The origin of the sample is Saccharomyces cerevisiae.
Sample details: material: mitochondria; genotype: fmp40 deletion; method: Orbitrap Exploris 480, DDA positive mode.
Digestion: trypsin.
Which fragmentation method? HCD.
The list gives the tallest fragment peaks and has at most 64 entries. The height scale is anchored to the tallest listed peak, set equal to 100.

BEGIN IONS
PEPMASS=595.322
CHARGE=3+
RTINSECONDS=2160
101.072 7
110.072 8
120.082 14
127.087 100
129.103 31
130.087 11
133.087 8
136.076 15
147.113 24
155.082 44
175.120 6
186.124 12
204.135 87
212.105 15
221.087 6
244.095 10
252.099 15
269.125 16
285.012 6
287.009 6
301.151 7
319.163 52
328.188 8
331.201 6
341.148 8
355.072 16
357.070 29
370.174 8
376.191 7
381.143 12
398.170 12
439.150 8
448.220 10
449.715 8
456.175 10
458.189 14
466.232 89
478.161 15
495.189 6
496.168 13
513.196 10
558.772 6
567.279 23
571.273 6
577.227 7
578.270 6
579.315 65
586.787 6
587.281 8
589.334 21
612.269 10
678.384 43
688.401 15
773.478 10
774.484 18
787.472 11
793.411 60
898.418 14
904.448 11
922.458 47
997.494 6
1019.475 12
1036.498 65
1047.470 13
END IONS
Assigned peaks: y(1) +K (147.113) | y(6) (589.334) | y(7) +V (688.401) | y(8) +V (787.472) | b(8) (898.418) | b(8) 2+ (449.715) | b(9) +V (997.494) | y(1)-H2O (129.103) | y(1)-NH3 (130.087) | H immonium (110.072) | F immonium (120.082)
Putative peptide: NHFLNSNAVVVGTGNIK
Estimated probability: 80%
Close rivals: none of these (20%)
Precursor neutral mass: 1782.944 Da